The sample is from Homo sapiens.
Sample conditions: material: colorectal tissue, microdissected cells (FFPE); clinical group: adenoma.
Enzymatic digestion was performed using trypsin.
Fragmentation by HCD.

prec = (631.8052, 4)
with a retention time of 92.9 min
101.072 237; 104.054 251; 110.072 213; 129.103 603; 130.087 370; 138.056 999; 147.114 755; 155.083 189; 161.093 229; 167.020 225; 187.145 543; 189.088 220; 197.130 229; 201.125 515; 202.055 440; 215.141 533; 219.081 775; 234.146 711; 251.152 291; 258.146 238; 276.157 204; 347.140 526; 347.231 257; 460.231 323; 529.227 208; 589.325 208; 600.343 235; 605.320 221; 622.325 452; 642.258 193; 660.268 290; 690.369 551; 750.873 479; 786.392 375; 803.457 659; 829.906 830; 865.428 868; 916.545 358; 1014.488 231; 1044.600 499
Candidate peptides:
  TSTTSSMVASAEQPRGNVDEELSK (0.90)
Mods: none
Molecular formula: C101H170N30O43S
Monoisotopic mass: 2523.1759 Da
Error: +6.3 ppm
Intensity explained: 43%
Backbone bonds with an ion: 10 of 23
From protein: Protein phosphatase inhibitor 2 (PPP1R2, P41236)
Neutral mass: 2523.192 Da
Peak assignments:
865.428 → y16 2+
829.906 → y15 2+
147.114 → y1
234.146 → y2
129.103 → y1-H2O
750.873 → y13 2+
622.325 → y11 2+
786.392 → y14 2+
130.087 → y1-NH3
347.231 → y3
104.054 → Imm-M
258.146 → internal VAS
101.072 → Imm-Q
161.093 → a2
605.320 → y5
189.088 → b2